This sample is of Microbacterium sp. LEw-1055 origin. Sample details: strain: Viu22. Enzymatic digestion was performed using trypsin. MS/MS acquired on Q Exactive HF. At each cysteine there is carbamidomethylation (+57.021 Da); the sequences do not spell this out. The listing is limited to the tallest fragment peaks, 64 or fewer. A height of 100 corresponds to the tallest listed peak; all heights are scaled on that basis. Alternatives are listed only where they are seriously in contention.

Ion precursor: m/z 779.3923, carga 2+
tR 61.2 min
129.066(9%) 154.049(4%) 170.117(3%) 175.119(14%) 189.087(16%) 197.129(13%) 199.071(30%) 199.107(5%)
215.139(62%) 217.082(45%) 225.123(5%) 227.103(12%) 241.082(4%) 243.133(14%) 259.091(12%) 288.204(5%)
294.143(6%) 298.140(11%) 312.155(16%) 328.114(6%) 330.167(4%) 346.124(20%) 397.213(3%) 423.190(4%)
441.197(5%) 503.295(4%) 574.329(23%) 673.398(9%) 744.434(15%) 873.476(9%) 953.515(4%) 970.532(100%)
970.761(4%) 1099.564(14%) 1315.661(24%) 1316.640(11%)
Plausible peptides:
1. EISEEPEAVANTIR (prob. 99%)
Molecular formula: C65H108N18O26; Mass error: +1.2 ppm; Explained intensity: 89%
Marked peaks:
y1	175.119
internal SE-CO	189.087
internal SE-H2O	199.071
internal EP-CO	199.107
a2	215.139
internal SE	217.082
b2-H2O	225.123
internal EP	227.103
internal EE-H2O	241.082
b2	243.133
internal EE	259.091
y2	288.204
internal PEA	298.140
b3-H2O	312.155
internal SEE-H2O	328.114
b3	330.167
internal SEE	346.124
b4-H2O	441.197
y4	503.295
y5	574.329
y6	673.398
y7	744.434
y8	873.476
y9-NH3	953.515
y9	970.532
y10	1099.564
y12	1315.661